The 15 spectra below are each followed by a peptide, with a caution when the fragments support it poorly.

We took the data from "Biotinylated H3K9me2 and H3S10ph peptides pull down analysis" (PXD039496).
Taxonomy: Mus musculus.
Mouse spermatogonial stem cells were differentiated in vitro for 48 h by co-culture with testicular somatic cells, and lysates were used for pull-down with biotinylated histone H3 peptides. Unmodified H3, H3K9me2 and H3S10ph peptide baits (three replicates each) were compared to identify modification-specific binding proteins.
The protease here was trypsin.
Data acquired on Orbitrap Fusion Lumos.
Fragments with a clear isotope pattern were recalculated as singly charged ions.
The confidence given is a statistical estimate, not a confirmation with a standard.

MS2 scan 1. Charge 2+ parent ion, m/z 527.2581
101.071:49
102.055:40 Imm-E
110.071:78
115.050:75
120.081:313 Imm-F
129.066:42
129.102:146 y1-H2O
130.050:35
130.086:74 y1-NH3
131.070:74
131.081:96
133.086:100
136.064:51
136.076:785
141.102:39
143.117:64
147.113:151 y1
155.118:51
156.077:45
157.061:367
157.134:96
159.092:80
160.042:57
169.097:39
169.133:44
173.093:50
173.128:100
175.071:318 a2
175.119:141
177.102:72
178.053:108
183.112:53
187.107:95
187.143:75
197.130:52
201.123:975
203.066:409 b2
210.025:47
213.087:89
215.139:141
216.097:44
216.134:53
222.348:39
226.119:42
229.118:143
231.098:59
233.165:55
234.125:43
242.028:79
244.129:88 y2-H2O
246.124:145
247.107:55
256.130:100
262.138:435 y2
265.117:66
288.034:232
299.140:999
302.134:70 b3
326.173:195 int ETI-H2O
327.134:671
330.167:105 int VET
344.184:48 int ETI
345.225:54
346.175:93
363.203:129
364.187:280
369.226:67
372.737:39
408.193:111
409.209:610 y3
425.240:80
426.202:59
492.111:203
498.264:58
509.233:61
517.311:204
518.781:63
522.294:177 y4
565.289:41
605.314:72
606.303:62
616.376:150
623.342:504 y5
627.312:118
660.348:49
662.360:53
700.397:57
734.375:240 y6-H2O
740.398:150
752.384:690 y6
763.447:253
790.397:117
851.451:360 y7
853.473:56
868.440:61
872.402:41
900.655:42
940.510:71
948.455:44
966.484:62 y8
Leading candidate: SDVETIFS[Formyl]K, probability 0.90
Modified residues: formylation on S8 | Precursor mass error: -0.9 ppm | Backbone bonds with an ion: 8 of 8

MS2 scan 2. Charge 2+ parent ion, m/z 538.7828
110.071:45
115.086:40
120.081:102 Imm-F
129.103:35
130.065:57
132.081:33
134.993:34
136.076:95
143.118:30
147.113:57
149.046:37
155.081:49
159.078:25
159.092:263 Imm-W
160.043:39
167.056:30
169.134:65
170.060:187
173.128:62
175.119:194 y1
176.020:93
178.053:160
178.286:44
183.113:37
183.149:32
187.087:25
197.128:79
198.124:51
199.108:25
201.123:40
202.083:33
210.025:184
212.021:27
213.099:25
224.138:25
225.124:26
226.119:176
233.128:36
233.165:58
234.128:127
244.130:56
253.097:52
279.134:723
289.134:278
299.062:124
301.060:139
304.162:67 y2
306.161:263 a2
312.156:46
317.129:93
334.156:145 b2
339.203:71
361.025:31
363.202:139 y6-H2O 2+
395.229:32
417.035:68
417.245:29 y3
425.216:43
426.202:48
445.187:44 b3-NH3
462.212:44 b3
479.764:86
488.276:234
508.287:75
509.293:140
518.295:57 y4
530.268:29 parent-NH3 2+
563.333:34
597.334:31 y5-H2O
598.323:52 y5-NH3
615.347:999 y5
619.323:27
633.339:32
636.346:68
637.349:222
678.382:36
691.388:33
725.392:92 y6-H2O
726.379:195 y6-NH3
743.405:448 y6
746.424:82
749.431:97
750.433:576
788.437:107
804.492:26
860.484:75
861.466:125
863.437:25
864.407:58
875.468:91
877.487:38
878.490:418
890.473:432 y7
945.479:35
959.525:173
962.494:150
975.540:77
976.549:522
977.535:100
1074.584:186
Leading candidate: WFQPTIER, probability 0.90
Modified residues: none | Precursor mass error: +5.5 ppm | Backbone bonds with an ion: 7 of 7 | Specificity: one end was not made by the enzyme

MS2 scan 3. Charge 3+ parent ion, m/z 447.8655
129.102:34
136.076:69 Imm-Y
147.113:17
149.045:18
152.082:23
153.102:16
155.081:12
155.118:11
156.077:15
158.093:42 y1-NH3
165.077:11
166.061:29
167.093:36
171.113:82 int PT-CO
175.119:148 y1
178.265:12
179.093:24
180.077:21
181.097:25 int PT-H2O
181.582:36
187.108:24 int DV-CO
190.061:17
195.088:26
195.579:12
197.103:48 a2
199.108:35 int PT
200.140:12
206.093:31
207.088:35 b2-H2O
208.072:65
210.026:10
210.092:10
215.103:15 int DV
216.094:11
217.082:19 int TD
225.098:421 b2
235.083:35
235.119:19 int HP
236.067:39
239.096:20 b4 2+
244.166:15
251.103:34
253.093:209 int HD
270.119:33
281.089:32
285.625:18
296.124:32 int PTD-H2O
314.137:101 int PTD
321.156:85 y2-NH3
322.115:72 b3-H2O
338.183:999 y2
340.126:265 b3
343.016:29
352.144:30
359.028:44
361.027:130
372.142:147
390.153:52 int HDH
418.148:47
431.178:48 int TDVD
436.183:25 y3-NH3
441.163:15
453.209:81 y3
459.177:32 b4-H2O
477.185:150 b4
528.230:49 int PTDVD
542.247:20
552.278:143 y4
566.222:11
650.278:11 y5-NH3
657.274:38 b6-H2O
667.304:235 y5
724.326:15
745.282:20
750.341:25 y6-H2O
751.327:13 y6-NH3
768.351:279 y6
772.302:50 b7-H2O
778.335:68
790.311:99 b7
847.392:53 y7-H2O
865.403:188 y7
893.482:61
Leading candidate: SHDHPTDVDYR, probability 0.99
Modified residues: none | Precursor mass error: +0.1 ppm | Backbone bonds with an ion: 9 of 10 | Specificity: one end was not made by the enzyme

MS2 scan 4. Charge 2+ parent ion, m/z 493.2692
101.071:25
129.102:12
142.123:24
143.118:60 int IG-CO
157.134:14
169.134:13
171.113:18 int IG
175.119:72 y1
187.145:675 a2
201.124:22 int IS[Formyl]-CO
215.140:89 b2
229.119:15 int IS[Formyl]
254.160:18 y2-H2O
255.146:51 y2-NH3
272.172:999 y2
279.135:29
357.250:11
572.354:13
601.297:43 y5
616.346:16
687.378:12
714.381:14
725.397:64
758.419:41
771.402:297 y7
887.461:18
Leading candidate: TIGIS[Formyl]VDPR, probability 0.85; or other, probability 0.15
Modified residues: formylation on S5 | Precursor mass error: -0.2 ppm | Backbone bonds with an ion: 4 of 8

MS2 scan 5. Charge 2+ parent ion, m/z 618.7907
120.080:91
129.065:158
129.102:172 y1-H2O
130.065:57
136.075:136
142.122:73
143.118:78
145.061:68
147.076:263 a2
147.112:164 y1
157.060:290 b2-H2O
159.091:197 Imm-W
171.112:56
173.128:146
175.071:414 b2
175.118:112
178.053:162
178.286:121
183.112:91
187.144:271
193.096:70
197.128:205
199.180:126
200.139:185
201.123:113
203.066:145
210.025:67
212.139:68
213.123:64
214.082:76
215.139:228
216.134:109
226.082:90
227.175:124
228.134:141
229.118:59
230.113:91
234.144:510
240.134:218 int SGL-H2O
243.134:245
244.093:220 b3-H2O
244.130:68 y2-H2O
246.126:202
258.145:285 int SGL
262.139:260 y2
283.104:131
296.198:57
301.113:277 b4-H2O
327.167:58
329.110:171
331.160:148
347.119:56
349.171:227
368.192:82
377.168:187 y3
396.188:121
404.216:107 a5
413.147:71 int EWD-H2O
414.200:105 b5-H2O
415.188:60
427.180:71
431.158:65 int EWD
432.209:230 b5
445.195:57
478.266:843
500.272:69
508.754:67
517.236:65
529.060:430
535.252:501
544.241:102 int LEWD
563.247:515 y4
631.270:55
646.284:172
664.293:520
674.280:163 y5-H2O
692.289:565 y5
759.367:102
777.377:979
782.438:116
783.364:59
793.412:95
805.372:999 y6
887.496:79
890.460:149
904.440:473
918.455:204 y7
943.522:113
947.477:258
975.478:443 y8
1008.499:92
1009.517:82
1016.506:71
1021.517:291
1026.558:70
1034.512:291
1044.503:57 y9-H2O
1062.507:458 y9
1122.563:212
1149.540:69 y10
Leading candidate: SSSGLLEWDS[Formyl]K, probability 0.35; or SSS[Formyl]GLLEWDSK, probability 0.10; or other, probability 0.55

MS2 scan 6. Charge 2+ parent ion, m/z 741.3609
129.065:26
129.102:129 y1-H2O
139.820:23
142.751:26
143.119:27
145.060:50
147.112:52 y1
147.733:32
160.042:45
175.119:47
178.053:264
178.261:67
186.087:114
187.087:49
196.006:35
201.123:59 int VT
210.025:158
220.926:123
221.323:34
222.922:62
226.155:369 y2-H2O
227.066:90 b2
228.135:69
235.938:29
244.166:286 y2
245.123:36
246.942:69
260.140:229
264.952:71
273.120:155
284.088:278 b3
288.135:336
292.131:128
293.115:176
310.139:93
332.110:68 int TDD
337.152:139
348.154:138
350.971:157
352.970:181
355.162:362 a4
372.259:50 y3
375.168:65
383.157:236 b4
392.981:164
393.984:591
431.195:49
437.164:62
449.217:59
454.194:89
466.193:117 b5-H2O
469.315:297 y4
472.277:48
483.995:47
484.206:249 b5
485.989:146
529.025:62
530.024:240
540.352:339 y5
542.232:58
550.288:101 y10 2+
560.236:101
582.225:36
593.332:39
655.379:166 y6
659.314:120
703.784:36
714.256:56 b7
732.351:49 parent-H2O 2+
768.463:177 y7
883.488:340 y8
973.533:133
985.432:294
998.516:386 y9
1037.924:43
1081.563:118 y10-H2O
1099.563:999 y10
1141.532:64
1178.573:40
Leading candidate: EN[Ammonia-loss]GVTDDLDAPKPK, probability 0.70; or other, probability 0.30

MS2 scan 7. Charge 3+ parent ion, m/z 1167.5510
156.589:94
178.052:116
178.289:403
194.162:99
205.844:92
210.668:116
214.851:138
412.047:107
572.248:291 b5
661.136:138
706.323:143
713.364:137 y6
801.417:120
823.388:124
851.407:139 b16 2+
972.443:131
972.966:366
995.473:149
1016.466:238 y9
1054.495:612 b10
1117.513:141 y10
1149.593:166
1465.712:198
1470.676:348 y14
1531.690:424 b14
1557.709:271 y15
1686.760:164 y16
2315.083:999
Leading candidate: Q[Ammonia-loss]PEPHPGSLQPHQDLGLESPAGQTESSPESPQR, probability 0.25; or QPEPHPGSLQ[Ammonia-loss]PHQDLGLESPAGQTESSPESPQR, probability 0.05; or other, probability 0.70

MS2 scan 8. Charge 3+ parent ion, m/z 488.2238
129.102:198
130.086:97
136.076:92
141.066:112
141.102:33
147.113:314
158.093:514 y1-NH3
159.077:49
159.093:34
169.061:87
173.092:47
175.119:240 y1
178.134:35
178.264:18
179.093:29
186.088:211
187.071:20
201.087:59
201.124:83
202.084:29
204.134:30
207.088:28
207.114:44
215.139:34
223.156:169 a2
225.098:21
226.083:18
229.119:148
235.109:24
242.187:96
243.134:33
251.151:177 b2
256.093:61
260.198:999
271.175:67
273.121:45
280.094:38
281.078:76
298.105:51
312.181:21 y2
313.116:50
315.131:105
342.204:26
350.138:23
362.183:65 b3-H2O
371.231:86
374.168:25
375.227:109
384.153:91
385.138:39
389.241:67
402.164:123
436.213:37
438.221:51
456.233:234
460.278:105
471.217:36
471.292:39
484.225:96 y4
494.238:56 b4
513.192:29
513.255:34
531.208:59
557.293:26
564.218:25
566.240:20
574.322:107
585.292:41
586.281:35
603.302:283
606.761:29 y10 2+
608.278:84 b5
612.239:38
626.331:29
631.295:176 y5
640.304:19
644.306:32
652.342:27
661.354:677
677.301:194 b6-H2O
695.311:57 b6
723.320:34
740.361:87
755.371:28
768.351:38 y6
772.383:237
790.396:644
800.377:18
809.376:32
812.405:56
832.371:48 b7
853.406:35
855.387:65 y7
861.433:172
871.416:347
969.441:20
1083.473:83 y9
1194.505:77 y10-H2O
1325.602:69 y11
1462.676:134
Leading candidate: HLENNSHFGS[Formyl]HR, probability 0.45; or HLENNS[Formyl]HFGSHR, probability 0.20; or other, probability 0.35

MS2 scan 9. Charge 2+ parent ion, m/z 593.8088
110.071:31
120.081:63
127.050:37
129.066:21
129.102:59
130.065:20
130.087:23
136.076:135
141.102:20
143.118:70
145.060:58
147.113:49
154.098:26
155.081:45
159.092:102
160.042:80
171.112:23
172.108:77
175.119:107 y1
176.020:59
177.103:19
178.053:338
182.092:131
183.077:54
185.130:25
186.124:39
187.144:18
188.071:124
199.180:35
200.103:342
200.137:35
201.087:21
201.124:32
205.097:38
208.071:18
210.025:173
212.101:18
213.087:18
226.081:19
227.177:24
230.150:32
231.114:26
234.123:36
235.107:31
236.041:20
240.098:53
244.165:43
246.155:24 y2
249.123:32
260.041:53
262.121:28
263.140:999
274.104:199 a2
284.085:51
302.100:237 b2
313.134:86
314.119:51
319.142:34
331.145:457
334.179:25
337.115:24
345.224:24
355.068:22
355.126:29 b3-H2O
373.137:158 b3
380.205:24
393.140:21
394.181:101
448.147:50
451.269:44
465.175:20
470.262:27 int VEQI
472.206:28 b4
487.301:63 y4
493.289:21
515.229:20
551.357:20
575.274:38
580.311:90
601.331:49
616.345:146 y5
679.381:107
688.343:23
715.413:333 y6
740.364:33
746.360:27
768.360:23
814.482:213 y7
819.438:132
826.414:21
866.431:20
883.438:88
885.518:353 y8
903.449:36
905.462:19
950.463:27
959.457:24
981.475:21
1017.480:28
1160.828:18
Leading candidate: DE[Carbamidomethyl]AVVEQIAR, probability 0.35; or [Carbamidomethyl]-DEAVVEQIAR, probability 0.30; or D[Carbamidomethyl]EAVVEQIAR, probability 0.10; or other, probability 0.25

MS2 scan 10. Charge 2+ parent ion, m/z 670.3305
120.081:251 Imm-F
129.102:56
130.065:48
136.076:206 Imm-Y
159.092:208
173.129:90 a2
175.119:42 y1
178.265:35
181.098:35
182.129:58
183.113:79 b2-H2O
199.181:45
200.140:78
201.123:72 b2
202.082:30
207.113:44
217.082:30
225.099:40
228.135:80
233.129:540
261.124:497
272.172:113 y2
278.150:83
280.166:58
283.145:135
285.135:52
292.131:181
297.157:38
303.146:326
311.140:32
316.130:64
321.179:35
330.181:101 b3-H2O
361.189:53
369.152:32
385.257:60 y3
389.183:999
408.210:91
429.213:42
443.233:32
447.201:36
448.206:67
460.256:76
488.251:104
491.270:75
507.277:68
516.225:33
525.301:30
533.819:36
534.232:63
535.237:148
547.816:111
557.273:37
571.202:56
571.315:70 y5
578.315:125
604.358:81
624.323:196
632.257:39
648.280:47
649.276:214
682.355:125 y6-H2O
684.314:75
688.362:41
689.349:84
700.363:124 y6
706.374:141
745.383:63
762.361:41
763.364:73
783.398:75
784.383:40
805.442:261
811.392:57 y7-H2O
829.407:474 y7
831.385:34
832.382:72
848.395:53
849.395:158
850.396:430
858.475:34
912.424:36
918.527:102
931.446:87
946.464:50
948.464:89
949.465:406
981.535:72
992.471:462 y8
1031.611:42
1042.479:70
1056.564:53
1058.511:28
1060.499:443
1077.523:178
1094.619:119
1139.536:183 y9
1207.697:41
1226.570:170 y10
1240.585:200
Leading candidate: LSFYET[Formyl]GEIPR, probability 0.90
Modified residues: formylation on T6 | Precursor mass error: +0.6 ppm | Backbone bonds with an ion: 9 of 10

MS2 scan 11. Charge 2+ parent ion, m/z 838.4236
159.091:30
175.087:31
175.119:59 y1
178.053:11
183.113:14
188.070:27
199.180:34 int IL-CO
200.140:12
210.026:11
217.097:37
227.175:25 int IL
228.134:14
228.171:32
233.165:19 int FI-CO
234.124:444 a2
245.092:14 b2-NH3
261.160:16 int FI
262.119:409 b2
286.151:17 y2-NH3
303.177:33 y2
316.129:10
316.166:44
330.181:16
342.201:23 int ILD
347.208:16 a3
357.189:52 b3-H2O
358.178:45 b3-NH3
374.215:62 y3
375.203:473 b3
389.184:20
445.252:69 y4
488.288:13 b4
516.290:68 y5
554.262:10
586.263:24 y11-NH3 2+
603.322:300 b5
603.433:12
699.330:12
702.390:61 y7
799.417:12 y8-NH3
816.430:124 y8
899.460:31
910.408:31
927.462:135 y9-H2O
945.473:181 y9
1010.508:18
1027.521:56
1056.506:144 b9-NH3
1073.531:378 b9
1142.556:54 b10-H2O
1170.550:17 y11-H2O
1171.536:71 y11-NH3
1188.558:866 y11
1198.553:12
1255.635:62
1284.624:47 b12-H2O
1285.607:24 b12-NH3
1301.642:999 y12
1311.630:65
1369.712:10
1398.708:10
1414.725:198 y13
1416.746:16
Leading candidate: NFILDQT[Formyl]NVSAAAQR, probability 0.90
Modified residues: formylation on T7 | Precursor mass error: +0.1 ppm | Backbone bonds with an ion: 13 of 14

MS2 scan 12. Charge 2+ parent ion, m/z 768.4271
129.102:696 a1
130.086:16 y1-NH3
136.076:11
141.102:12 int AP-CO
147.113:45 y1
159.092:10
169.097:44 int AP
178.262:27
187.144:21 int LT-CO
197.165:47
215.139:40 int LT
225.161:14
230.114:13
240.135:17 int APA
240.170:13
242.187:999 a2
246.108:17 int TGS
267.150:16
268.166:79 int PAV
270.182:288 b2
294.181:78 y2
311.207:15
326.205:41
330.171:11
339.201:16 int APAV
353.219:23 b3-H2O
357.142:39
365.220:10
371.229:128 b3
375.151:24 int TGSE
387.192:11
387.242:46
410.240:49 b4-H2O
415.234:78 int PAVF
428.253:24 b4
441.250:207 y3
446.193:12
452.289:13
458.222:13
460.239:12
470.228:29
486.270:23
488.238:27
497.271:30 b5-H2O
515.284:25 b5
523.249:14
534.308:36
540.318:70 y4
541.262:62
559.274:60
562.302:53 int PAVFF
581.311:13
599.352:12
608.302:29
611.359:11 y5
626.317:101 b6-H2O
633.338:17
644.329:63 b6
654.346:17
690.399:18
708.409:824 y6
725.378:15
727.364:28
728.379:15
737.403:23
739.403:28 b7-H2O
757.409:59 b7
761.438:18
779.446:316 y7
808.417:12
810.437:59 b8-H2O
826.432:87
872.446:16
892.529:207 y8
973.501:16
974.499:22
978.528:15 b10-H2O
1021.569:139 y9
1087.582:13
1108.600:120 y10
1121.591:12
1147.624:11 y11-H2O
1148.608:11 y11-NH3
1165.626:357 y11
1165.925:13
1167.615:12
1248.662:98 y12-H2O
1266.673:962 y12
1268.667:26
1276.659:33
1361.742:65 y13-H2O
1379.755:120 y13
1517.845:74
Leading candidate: [Carbamidomethyl]-VLTGSELAPAVFFK, probability 0.80; or other, probability 0.20

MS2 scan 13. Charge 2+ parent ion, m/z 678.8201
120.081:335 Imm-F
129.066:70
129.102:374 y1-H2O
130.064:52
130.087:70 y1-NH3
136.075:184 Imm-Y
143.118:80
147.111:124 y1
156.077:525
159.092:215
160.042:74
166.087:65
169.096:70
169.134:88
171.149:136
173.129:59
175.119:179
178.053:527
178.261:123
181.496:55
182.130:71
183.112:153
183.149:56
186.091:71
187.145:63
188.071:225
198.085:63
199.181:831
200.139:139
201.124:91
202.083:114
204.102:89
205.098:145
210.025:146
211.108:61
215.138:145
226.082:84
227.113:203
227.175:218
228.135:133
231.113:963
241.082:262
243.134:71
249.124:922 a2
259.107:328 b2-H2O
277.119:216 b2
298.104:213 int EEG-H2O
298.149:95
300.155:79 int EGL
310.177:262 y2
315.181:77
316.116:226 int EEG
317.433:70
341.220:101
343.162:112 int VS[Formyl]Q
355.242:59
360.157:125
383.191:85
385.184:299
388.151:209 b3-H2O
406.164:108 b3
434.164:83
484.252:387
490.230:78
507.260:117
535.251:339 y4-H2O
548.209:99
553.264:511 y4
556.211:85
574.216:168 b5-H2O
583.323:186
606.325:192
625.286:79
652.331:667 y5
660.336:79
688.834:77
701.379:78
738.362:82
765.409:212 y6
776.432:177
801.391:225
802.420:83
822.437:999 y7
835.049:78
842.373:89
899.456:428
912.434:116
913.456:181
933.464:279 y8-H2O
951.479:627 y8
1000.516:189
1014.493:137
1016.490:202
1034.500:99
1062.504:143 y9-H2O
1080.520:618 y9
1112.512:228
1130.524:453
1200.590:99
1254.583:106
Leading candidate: EFEEGLVS[Formyl]QYK, probability 0.85; or other, probability 0.15
Modified residues: formylation on S8 | Precursor mass error: +0.8 ppm | Backbone bonds with an ion: 8 of 10

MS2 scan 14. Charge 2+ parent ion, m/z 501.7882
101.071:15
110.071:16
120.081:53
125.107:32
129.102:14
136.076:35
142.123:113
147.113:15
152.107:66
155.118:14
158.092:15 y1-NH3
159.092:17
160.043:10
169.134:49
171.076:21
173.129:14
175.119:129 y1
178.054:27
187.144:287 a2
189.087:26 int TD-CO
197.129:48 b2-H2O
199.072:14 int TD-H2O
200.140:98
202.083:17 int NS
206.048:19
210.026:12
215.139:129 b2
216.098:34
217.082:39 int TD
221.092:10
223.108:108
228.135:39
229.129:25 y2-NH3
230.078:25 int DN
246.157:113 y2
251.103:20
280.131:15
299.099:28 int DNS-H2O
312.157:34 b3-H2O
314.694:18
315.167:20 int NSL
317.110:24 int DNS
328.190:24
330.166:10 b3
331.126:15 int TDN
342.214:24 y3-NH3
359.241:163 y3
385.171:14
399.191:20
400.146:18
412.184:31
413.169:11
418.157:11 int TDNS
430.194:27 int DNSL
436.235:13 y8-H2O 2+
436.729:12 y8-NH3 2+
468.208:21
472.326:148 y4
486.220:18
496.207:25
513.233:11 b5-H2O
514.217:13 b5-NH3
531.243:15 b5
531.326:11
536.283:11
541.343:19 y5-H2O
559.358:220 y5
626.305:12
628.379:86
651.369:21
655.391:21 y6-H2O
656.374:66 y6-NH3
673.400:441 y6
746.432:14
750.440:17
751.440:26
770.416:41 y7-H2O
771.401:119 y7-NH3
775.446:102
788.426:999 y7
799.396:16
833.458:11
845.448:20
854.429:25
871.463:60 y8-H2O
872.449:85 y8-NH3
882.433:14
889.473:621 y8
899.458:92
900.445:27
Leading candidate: LTDNSLIAR, probability 0.90
Modified residues: none | Precursor mass error: +11.2 ppm | Backbone bonds with an ion: 8 of 8 | Specificity: one end was not made by the enzyme

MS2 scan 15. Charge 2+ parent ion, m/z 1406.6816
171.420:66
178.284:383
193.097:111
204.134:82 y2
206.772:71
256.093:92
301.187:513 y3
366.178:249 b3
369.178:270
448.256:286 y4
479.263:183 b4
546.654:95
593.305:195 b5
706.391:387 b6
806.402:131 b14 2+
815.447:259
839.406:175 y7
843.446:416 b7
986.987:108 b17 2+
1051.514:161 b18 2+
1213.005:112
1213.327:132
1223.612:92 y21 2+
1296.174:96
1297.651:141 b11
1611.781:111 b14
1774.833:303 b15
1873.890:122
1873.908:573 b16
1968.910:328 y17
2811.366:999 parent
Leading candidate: VEHINLHPELDGQEYVVEFDFPGK picked at isotope +1, probability 0.99
Modified residues: none | Backbone bonds with an ion: 14 of 23